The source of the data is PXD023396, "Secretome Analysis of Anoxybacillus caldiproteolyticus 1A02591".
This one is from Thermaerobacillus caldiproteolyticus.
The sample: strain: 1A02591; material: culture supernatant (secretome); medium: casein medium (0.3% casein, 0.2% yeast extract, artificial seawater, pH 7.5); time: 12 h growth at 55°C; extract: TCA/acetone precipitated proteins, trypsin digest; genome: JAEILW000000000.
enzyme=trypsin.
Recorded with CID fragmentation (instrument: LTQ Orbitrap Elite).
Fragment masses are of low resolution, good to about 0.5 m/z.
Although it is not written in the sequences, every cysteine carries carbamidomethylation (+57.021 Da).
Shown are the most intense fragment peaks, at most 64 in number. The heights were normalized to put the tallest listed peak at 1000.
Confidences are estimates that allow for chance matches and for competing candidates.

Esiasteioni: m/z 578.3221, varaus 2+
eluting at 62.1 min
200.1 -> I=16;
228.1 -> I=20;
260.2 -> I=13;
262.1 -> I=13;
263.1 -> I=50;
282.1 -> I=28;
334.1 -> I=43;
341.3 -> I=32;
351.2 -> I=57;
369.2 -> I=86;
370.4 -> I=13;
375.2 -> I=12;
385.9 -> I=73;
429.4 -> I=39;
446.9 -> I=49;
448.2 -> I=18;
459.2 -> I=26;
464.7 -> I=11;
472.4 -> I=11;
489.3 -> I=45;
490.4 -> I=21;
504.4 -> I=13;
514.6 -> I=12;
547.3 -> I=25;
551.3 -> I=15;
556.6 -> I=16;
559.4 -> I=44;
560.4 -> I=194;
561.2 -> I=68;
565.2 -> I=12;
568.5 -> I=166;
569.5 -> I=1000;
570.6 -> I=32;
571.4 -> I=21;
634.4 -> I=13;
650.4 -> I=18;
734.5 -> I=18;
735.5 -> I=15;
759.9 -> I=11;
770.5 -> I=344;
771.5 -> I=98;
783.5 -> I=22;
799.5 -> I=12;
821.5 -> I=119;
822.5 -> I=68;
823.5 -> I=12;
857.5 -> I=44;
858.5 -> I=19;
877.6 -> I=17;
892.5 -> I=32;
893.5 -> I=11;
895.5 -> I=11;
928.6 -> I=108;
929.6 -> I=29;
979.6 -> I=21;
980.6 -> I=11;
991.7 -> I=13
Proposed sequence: QVASPLANIDK
P(correct): 99%
Other possibilities: none close
Elemental formula: C50H86N14O17; Precursor error: +0.1 ppm; Intensity explained: 65%; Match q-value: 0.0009; Residues whose order the peaks leave open: Q1-V2, P5-L6, N8-K11
Annotated peaks: {"489.3": "y4", "560.4": "y5", "770.5": "y7", "385.9": "y7++", "857.5": "y8", "429.4": "y8++", "928.6": "y9", "282.1": "b3-NH3", "369.2": "b4-NH3", "569.5": "precursor-H2O++", "370.4": "b4-NH3 M+1", "561.2": "y5 M+1", "771.5": "y7 M+1", "858.5": "y8 M+1", "929.6": "y9 M+1"}